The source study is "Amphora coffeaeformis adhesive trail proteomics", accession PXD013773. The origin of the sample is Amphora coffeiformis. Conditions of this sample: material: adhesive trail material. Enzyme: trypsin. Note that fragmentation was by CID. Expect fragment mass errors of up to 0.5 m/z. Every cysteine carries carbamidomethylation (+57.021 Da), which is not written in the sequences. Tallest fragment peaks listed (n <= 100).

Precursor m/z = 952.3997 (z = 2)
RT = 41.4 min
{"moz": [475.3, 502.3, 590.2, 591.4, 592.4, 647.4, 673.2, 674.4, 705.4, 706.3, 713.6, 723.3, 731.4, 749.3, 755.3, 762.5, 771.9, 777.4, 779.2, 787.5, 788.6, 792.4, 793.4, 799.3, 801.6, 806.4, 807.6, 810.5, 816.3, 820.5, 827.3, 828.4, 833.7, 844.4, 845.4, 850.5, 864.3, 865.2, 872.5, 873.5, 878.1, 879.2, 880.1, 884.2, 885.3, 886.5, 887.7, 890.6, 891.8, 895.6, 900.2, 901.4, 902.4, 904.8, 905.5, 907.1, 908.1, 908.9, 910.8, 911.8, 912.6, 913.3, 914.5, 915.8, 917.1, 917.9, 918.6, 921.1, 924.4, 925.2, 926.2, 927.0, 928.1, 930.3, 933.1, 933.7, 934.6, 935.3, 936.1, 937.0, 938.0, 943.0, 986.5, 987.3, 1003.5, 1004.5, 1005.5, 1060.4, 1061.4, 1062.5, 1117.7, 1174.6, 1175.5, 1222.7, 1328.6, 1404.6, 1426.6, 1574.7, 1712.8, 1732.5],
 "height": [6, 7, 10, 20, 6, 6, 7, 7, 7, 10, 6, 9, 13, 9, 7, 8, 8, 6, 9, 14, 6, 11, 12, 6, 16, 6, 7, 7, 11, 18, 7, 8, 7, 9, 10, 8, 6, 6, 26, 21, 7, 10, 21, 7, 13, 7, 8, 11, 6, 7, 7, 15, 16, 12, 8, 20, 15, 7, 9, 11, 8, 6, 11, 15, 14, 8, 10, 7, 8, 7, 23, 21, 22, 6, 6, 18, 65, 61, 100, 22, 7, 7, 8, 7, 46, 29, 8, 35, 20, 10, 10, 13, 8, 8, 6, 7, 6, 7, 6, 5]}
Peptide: none found
Neutral mass: 1902.785 Da